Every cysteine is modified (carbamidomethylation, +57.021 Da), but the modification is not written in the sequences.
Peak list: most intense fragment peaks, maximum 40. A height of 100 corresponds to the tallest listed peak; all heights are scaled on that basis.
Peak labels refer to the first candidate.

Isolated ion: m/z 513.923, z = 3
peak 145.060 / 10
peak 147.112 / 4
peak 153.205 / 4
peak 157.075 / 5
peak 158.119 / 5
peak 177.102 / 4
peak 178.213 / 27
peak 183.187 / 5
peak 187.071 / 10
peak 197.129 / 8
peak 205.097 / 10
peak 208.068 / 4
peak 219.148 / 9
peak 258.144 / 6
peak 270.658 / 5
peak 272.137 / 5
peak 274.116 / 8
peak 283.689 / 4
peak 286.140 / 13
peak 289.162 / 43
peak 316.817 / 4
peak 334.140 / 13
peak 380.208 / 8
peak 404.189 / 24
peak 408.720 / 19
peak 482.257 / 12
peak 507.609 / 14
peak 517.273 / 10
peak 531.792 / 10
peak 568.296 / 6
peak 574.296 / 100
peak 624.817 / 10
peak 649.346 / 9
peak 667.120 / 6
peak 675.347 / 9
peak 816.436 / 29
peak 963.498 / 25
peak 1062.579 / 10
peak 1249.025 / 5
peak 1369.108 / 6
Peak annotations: 289.16 [y2 +NR], 404.19 [y3 +D], 517.27 [y4 +I], 574.30 [y5 +G], 816.44 [y6 +K(gg)], 408.72 [y6^2], 963.50 [y7 +F], 482.26 [y7^2], 1062.58 [y8 +V], 531.79 [y8^2], 624.82 [y10^2 +GE], 145.06 [b2 +GS], 272.14 [y2-NH3], 274.12 [b3-H2O], 177.10 [int FG-CO], 187.07 [int GE], 205.10 [int FG], 286.14 [int GEV], 334.14 [int FGE]
Proposed peptide: GSFGEVFK(gg)GIDNR
Estimated confidence: very high, 99%
Mods: a diglycine remnant of ubiquitin on K8
Explained intensity: 71%
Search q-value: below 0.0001
Measured neutral mass: 1538.747 Da

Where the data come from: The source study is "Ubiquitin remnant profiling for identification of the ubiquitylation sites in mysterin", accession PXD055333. Biological source: Homo sapiens. Experimental condition: strain: HEK293T; material: cells; extract: K-ε-GG ubiquitin remnant peptide enrichment. For digestion, trypsin was used. Instrument: Orbitrap Fusion Lumos; fragmentation: HCD.